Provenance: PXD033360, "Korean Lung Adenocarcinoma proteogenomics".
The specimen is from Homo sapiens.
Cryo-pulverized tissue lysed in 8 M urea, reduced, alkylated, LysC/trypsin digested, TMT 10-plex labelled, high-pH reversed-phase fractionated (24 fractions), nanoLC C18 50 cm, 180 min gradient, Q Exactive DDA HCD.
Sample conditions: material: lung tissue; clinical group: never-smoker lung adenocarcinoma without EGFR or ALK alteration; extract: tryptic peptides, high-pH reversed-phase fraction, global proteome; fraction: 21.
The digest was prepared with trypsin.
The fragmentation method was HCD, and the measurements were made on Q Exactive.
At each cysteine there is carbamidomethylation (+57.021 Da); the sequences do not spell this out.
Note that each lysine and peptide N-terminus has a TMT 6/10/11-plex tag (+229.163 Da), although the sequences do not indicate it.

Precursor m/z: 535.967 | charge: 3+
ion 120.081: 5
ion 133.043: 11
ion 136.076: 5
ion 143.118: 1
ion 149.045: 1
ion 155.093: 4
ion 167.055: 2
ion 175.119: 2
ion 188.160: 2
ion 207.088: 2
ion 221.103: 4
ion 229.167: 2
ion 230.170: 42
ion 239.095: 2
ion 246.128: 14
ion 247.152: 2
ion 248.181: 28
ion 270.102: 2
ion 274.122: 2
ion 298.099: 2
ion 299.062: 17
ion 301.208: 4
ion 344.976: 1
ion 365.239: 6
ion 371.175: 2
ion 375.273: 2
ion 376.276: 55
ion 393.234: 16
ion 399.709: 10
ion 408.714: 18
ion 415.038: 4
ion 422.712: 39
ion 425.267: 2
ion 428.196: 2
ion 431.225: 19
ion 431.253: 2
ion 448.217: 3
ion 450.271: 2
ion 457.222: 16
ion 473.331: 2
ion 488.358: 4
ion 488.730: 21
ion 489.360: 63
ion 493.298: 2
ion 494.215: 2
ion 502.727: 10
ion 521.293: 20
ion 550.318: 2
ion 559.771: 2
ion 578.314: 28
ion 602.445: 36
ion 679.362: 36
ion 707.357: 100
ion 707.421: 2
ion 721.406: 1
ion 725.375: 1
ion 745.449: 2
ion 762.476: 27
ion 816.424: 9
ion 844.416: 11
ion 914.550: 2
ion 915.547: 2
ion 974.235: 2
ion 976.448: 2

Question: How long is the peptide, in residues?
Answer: 9 residues.

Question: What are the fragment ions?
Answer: y(1) +K at 376.28, y(2) +L at 489.36, y(3) +L at 602.45, y(4) +C at 762.48, y(5)^2 +H at 450.27, b(1) +Y at 393.23, b(2) +Q at 521.29, b(3) +G at 578.31, b(4) +E at 707.36, b(5) +H at 844.42, b(5)^2 at 422.71, b(6)^2 +C at 502.73, y(4)-NH3 at 745.45, b(6)-NH3^2 at 494.22, a(1) at 365.24, a(2) at 493.30, a(3) at 550.32, a(4) at 679.36, a(5) at 816.42, int CL-CO at 246.13, int HC-CO at 270.10, int CL at 274.12, int HC at 298.10, immonium C(cam) at 133.04, immonium Y at 136.08, tag ion at 230.17

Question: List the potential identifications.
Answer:
  YQGEHCLLK [0.99]

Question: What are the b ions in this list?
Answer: b1, b2, b3, b4, b5 and b6.

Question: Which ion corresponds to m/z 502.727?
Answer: m/z 502.727 corresponds to b(6)^2, i.e. the first 6 residues (YQGEHC), charge 2+.